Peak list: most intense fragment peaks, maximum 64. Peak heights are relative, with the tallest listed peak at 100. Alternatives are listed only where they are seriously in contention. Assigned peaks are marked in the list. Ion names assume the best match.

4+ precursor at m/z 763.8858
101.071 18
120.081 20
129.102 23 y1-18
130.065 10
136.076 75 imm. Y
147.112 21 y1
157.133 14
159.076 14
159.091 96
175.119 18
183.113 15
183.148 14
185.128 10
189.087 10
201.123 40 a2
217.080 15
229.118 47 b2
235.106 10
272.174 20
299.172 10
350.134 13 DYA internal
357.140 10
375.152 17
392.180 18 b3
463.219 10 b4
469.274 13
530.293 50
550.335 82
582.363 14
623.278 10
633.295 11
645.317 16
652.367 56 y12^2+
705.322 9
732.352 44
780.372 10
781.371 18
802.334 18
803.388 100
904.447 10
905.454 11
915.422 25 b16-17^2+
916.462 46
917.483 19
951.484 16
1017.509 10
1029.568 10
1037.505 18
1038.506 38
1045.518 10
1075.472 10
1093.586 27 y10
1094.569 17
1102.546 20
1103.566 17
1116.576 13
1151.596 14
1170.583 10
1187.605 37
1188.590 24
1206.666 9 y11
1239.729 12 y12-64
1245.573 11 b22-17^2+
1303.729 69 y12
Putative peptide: LDYAVC[Carbamidomethyl]LPDKC[Carbamidomethyl]TAEIPLTDAM[Oxidation]IASLKK (strong, 90%)
Mods: carbamidomethylation on C6, carbamidomethylation on C11 and oxidation on M21 | Formula: C133H222N32O43S3 | Theoretical neutral mass: 3051.5331 Da | Precursor error: -6.2 ppm | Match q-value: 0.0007 | Observed mass: 3051.514 Da
Likely co-fragmented peptide: VAQGLIYGENAAWIASDPAQSK, 3+, precursor 763.72. Ions: 299.172 (b3) | 469.274 (b5) | 530.293 (y5) | 582.363 (b6) | 645.317 (y6) | 732.352 (y7) | 803.388 (y8) | 1102.546 (y10) | 1187.605 (b12)

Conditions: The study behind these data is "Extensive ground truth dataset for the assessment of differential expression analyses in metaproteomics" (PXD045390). Protease: trypsin. Instrument: Orbitrap Exploris 480 (fragmentation by HCD).